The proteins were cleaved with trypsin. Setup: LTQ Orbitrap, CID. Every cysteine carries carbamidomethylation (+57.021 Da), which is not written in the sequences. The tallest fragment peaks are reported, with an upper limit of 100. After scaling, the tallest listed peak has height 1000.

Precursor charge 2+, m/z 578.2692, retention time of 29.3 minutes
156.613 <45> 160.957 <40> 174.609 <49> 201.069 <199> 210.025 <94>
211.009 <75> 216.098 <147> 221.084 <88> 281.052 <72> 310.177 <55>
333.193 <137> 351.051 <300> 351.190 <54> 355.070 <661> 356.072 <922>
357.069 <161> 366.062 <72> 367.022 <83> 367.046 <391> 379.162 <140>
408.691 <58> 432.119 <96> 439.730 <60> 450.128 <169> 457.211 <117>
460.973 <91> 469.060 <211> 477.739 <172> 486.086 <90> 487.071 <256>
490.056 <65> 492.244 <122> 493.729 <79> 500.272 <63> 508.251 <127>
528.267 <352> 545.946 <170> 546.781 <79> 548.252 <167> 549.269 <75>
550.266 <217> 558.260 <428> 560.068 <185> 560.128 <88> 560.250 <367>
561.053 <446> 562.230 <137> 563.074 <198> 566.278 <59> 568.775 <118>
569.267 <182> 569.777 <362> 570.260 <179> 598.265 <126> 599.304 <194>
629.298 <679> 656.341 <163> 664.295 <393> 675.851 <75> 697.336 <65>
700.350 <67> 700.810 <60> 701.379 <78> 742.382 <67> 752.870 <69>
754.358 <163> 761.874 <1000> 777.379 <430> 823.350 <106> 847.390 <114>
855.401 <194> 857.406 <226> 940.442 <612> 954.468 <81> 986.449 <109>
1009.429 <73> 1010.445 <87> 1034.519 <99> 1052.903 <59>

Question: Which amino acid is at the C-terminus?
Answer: The residue is lysine (K).

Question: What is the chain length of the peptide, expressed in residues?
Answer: It has 9 residues.

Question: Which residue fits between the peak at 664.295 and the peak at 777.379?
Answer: Spacing 113.084 -> leucine or isoleucine (L/I), residue mass 113.084.

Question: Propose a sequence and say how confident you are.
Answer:
  TNYLDTDWK (very strong)

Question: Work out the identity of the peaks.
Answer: 216.098 = b2, 333.193 = y2, 379.162 = b3, 492.244 = b4, 549.269 = y4, 569.267 = prec-H2O++, 664.295 = y5, 777.379 = y6, 823.350 = b7, 940.442 = y7, 1009.429 = b8